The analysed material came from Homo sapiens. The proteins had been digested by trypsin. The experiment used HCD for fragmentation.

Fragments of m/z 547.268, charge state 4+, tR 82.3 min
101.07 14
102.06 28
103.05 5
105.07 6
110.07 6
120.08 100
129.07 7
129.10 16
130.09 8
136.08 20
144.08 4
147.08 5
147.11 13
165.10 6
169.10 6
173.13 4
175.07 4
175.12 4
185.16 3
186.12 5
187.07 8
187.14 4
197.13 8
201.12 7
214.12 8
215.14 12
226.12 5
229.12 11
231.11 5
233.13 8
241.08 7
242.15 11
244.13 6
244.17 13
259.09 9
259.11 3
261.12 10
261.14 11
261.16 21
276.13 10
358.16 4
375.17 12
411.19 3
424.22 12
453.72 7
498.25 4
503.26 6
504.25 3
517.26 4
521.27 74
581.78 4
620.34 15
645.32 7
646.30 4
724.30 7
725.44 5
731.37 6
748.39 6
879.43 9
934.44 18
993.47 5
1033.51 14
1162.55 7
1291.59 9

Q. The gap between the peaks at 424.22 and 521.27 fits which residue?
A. They sit 97.05 apart, and that matches proline (P) (residue mass 97.05).

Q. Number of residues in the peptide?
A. 19 residues.

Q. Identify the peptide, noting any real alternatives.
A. SSNNPHSPIVEEFQVPYNK - 99%

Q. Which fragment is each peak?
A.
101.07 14 immonium Q
102.06 28 immonium E
103.05 5 unknown
105.07 6 unknown
110.07 6 immonium H
120.08 100 immonium F
129.07 7 unknown
129.10 16 y1-H2O
130.09 8 y1-NH3
136.08 20 immonium Y
144.08 4 unknown
147.08 5 a2
147.11 13 y1
165.10 6 unknown
169.10 6 unknown
173.13 4 unknown
175.07 4 b2
175.12 4 unknown
185.16 3 unknown
186.12 5 unknown
187.07 8 unknown
187.14 4 unknown
197.13 8 internal-VP
201.12 7 internal-VE-CO
214.12 8 unknown
215.14 12 unknown
226.12 5 unknown
229.12 11 internal-VE
231.11 5 unknown
233.13 8 unknown
241.08 7 internal-EE-H2O
242.15 11 unknown
244.13 6 y2-NH3
244.17 13 unknown
259.09 9 internal-EE
259.11 3 unknown
261.12 10 a3
261.14 11 y4++
261.16 21 y2
276.13 10 internal-FQ
358.16 4 internal-VEE
375.17 12 internal-PYN
411.19 3 unknown
424.22 12 y3
453.72 7 unknown
498.25 4 unknown
503.26 6 y4-H2O
504.25 3 y4-NH3
517.26 4 b10++
521.27 74 y4
581.78 4 b11++
620.34 15 y5
645.32 7 unknown
646.30 4 b12++
724.30 7 b7
725.44 5 unknown
731.37 6 y6-NH3
748.39 6 y6
879.43 9 unknown
934.44 18 b9
993.47 5 unknown
1033.51 14 b10
1162.55 7 b11
1291.59 9 b12